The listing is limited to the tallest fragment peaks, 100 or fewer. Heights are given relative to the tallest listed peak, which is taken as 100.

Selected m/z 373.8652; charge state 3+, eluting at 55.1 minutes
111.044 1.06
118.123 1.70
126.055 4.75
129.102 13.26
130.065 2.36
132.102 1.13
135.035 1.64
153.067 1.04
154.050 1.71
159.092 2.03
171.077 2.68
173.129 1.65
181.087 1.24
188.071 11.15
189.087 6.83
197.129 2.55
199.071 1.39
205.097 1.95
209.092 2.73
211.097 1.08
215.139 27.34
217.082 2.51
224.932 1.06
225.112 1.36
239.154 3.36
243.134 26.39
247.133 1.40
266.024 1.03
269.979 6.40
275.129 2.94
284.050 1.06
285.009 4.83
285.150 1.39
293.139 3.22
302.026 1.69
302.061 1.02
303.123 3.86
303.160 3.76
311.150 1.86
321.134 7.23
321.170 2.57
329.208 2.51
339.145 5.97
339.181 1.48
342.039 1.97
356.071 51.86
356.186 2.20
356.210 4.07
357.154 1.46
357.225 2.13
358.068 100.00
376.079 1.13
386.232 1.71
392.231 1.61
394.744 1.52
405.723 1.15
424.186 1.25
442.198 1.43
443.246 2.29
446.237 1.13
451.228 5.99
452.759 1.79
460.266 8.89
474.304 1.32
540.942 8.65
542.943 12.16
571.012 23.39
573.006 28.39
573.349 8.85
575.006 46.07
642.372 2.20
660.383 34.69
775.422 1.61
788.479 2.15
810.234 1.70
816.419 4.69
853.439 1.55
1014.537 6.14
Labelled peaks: {"y1": 205.097, "y3": 460.266, "y4": 573.349, "y5": 660.383, "y6": 788.479, "y6++": 394.744, "b2": 217.082, "b7": 816.419, "y3-NH3": 443.246, "y5-H2O": 642.372, "y6-NH3++": 386.232, "y8-H2O": 1014.537, "b2-H2O": 199.071, "b4-H2O": 442.198, "a2": 189.087, "imm W": 159.092}
Possible peptides:
1. SEDKSIRVW | very strong, 99%
Modified residues: none | Calculated mass: 1118.5720 Da | Matched intensity: 16% | Cleavages seen: 7 of 8 | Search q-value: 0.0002 | Neutral mass: 1118.574 Da

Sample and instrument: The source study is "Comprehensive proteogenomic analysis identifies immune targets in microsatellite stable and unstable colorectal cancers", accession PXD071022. Species of origin: Homo sapiens. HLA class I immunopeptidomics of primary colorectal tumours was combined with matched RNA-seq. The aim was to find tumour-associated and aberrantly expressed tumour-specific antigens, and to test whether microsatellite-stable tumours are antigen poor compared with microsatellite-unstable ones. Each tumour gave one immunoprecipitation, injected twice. Recorded for this sample: material: primary tumor tissue (rectum); clinical group: rectum adenocarcinoma; extract: HLA class I peptides (W6/32 immunoprecipitation). The experiment did not involve protease digestion of the sample. MS/MS acquired on Orbitrap Ascend.